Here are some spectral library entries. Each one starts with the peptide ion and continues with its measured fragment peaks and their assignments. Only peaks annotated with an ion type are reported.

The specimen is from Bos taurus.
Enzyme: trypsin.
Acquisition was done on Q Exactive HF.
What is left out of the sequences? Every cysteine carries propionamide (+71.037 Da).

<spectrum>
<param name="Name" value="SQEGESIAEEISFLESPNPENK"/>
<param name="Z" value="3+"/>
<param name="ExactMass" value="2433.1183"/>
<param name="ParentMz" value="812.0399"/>
<mz_array>185.128 201.087 201.123 212.102 215.139 216.097 227.101 235.108 243.133 261.156 403.145 470.224 487.249 531.202 601.289 698.343 785.378 896.408 913.390 914.416 931.389 1027.491 1060.452 1174.572 1243.542 1261.601</mz_array>
<intensity_array>15 15 16 31 29 38 22 39 21 48 15 20 74 28 18 97 100 21 19 75 21 47 33 32 24 45</intensity_array>
<ann>"internal IA" "internal AE" "internal SI" "internal PN" "internal EI-CO" "b2" "internal PE" "internal SF" "internal EI" "y2" "internal EGES" "y4-NH3" "y4" "b5" "y5" "y6" "y7" "y8-H2O" "b9-H2O" "y8" "b9" "y9" "b10" "y10" "b12-NH3" "y11"</ann>
</spectrum>
Probability correct: 90%

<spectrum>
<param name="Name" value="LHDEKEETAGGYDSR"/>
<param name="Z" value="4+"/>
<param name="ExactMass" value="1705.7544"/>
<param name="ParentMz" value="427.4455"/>
<mz_array>136.076 175.119 223.155 245.124 251.150 262.151 359.166 366.177 377.178 654.280</mz_array>
<intensity_array>100 27 4 5 20 65 8 5 51 9</intensity_array>
<ann>"imm Y" "y1" "a2" "y2-NH3" "b2" "y2" "y3-H2O" "b3" "y3" "y6"</ann>
</spectrum>
Probability correct: 99%